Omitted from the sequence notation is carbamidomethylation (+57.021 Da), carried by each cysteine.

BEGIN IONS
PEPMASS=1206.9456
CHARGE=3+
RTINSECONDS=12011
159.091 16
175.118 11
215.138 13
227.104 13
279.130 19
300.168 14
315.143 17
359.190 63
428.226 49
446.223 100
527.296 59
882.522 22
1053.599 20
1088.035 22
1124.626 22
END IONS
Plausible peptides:
1. IWQVLPLGPTGFGNSPYQAYSAM[Oxidation]AGNPLLISPDK, 0.60
2. other, 0.40
Identified fragments: 359.190 = y3, 446.223 = y4, 882.522 = y8, 1053.599 = y10, 1124.626 = y11, 300.168 = b2, 428.226 = b3, 527.296 = b4, 315.143 = internal-WQ, 159.091 = W immonium

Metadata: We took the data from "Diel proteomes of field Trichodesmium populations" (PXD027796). Field populations of the nitrogen-fixing cyanobacterium Trichodesmium were sampled over a diel cycle in the subtropical Atlantic to follow day-night oscillations of the proteome. Colonies were collected in biological triplicate at several time points, and the study asks how photosynthesis and nitrogen fixation can occur together during the day. Conditions of this sample: organism: Trichodesmium; material: colonies of mixed morphology; setting: open ocean surface, subtropical Atlantic; extract: SDS protein extract, tryptic digest. The protein sample was treated with trypsin for digestion. These spectra were measured on Q Exactive HF.